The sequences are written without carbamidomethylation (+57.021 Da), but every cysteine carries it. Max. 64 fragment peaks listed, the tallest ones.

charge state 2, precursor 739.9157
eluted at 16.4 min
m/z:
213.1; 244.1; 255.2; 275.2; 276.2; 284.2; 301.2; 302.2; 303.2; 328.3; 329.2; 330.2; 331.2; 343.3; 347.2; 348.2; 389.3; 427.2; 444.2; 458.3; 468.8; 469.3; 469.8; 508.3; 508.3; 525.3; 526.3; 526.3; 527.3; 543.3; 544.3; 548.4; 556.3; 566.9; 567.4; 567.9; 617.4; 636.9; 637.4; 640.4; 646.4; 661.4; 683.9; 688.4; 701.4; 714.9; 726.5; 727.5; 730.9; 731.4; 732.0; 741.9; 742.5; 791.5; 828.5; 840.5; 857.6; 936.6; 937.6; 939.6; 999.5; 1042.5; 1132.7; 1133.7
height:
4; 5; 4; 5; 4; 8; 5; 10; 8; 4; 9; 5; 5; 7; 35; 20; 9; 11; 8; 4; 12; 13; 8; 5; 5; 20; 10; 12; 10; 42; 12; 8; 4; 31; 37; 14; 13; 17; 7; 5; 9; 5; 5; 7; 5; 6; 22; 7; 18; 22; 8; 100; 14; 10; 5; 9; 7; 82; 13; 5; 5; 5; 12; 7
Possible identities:
1. STGTPVPLSLHIEK: confident
Mass error: +1.9 ppm
Bond coverage: 10 of 13
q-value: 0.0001
Protein match: Phosphatidylinositol 4,5-bisphosphate 5-phosphatase INP54 (INP54, Q08227)
Location: 325-338
Neutral mass: 1477.817 Da
Ions assigned: y2 at 276.2, b4-H2O at 329.2, b4 at 347.2, y3 at 389.3, b5-NH3 at 427.2, b5 at 444.2, y8++ at 468.8, y4-H2O at 508.3, b6-H2O at 525.3, y4 at 526.3, b6 at 543.3, b6 M+1 at 544.3, y10++ at 566.9, y11++ at 617.4, y12-H2O++ at 636.9, b7 at 640.4, y6 at 726.5, y6 M+1 at 727.5, prec-H2O++ at 730.9, b9 at 840.5, y8 at 936.6, y8 M+1 at 937.6, y10 at 1132.7, y10 M+1 at 1133.7

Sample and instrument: Source organism: Saccharomyces cerevisiae. Recorded for this sample: strain: BY4741; material: isolated vacuoles; genotype: vps35 deletion; time: stationary phase. Digestion protease: trypsin. Low-resolution MS/MS; allow 0.5 m/z on fragment masses.